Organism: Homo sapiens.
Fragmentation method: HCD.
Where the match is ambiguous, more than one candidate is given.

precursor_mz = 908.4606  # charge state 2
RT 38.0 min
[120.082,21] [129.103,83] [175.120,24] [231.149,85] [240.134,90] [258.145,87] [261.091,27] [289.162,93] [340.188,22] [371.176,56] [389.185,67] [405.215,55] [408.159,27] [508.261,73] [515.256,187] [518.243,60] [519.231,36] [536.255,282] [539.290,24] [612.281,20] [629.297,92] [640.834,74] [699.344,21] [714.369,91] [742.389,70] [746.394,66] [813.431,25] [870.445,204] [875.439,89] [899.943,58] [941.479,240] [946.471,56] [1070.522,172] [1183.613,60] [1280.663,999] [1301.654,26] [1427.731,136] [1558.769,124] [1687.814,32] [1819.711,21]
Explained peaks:
175.12	y1 +R
289.16	y2 +N
515.26	y4 +PE
629.30	y5 +N
742.39	y6 +I
813.43	y7 +A
870.45	y8 +G
941.48	y9 +A
1070.52	y10 +E
1183.61	y11 +I
1280.66	y12 +P
640.83	y12++
1427.73	y13 +F
714.37	y13++
1558.77	y14 +M
1687.81	y15 +E
258.15	b2 +KE
389.19	b3 +M
536.26	b4 +F
746.39	b6 +PI
875.44	b7 +E
946.47	b8 +A
1301.65	b12
612.28	y5-NH3
240.13	b2-H2O
371.18	b3-H2O
518.24	b4-H2O
519.23	b4-NH3
508.26	a4
899.94	parent-NH3++
261.09	int(EM)
340.19	int(PIE)
408.16	int(EMF)
120.08	imm F
Candidates:
#1 KEMFPIEAGAINPENR - secure
Theoretical neutral mass: 1814.8985 Da | Measured neutral mass: 1814.907 Da | Residues whose order the peaks leave open: P13-E14